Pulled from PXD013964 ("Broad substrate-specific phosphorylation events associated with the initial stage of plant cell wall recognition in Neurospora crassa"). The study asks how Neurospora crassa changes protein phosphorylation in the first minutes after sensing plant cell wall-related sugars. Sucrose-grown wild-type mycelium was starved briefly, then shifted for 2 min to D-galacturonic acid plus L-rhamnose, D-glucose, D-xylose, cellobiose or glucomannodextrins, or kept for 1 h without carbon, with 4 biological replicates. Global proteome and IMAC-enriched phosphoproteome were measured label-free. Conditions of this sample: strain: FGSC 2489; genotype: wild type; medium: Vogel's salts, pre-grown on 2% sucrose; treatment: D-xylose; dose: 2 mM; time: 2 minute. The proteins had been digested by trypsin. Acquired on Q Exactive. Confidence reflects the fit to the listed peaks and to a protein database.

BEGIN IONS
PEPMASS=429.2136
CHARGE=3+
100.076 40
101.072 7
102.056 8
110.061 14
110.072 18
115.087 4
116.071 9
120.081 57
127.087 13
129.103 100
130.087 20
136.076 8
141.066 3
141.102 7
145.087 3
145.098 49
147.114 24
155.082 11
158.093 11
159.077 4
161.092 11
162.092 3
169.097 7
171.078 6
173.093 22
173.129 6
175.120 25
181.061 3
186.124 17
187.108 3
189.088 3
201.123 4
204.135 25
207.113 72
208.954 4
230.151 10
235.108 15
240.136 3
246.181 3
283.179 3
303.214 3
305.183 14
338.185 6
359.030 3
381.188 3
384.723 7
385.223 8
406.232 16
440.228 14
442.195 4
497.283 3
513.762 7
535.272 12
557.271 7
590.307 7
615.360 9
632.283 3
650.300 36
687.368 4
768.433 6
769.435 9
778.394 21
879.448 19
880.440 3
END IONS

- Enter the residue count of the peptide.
  The peptide has 12 residues.

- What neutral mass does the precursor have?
  The calculation (m/z − 1.00728) × 3 returns 1284.619 Da.

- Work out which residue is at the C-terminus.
  That is lysine (K).

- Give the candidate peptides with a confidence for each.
    ATSFTKDETTGK, 99%

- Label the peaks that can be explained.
  Imm-E = 102.056, Imm-F = 120.081, y1-H2O = 129.103, y1-NH3 = 130.087, internal TG-H2O = 141.066, a2 = 145.098, y1 = 147.114, b2-H2O = 155.082, internal TG = 159.077, internal TS-CO = 161.092, internal TS-H2O = 171.078, b2 = 173.093, y2-H2O = 186.124, y2-NH3 = 187.108, internal TS = 189.088, y2 = 204.135, internal SF-CO = 207.113, internal TK = 230.151, internal SF = 235.108, y3 = 305.183, y7-NH3 2+ = 381.188, y4 = 406.232, y8 2+ = 440.228, y9 2+ = 513.762, y5 = 535.272, y10 2+ = 557.271, y6-H2O = 632.283, y6 = 650.300, y7 = 778.394, y8 = 879.448

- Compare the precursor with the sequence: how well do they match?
  The calculated value is m/z 429.2139, and the resulting error is -0.6 ppm.

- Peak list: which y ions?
  y1, y2, y3, y4, y5, y6, y7, y8, y9 and y10.

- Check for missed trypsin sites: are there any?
  Count: 1. Location: after K6.

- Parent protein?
  glutamine--tRNA ligase (NCU07926, Q7S9Z2), residues 506 to 517.